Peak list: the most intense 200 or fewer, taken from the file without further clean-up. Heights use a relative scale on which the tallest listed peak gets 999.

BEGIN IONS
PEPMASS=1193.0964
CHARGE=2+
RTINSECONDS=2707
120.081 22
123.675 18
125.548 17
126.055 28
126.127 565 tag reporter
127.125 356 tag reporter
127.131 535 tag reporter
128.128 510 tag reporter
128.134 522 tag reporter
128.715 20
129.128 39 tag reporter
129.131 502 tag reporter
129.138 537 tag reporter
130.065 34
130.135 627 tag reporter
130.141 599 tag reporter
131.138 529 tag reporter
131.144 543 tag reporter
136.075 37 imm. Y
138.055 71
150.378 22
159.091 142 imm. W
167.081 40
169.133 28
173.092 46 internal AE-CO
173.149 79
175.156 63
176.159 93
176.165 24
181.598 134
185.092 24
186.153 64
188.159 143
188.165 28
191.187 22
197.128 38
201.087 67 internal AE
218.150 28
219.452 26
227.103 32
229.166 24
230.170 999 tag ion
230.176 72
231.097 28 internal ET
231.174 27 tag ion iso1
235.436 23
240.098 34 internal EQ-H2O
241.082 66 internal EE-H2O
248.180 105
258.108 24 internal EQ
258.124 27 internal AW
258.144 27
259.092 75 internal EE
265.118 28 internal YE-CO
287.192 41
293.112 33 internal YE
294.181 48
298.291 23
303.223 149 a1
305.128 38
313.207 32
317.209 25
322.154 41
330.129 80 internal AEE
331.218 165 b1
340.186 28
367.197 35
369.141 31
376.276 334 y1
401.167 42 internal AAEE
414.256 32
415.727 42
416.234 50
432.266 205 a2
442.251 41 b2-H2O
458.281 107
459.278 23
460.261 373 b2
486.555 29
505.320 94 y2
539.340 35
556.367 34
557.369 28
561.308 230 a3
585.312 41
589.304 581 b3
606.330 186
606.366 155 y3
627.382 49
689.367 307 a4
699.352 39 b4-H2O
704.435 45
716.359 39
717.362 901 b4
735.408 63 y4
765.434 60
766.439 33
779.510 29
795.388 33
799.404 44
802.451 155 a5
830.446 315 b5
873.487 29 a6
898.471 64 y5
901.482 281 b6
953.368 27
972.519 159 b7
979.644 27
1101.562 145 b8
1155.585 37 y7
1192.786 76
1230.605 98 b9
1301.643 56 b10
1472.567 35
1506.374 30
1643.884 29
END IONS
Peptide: [TMT6plex]-TEEQIAAEEAWYETEK[TMT6plex]
Match confidence: very high
Theoretical neutral mass: 2384.1789 Da; Error: -0.3 ppm; Matched intensity: 82%; Bonds covered: 15 of 15; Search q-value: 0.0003; Protein: Unconventional myosin-XVIIIa (Myo18a, D3ZFD0); Location: 336-351; Protein's organism: Rattus norvegicus; Precursor neutral mass: 2384.178 Da; Order not shown by the fragments: none

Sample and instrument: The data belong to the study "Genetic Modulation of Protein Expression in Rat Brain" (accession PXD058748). The sample analysed here came from Rattus norvegicus. Sample conditions: material: whole brain. The proteins had been digested by trypsin. Which instrument and fragmentation? Orbitrap Fusion and HCD.